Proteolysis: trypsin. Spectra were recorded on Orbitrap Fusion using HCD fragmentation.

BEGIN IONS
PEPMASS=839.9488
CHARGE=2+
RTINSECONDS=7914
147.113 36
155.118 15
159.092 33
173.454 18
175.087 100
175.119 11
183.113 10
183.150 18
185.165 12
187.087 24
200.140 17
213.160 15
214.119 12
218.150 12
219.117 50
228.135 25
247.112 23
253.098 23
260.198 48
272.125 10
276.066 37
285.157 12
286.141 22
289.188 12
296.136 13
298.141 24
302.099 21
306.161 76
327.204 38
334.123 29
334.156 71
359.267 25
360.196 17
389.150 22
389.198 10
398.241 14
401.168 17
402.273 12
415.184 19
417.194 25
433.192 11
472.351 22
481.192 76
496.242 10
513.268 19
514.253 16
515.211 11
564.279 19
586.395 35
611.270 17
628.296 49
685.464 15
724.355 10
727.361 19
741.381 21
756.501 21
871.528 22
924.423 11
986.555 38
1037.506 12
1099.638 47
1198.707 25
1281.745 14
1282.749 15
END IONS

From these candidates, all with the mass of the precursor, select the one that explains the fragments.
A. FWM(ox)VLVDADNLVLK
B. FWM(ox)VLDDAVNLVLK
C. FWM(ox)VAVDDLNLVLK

Best fit: B

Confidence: very high, 99%
Assignments: 147.11 = y(1); 159.09 = W immonium; 260.20 = y(2); 285.16 = int(AVN); 286.14 = int(DAV); 302.10 = int(DDA); 306.16 = a(2); 327.20 = int(VNL); 334.16 = b(2); 359.27 = y(3); 360.20 = int(M(ox)VL); 398.24 = int(AVNL); 401.17 = int(DDAV); 415.18 = int(LDDA); 417.19 = b(3)-CH4SO; 433.19 = int(WM(ox)V); 472.35 = y(4); 481.19 = b(3); 586.40 = y(5); 685.46 = y(6); 756.50 = y(7); 871.53 = y(8); 986.56 = y(9); 1099.64 = y(10); 1198.71 = y(11); 1281.75 = y(12)-CH4SO; 1282.75 = y(12)-CH4SO M+1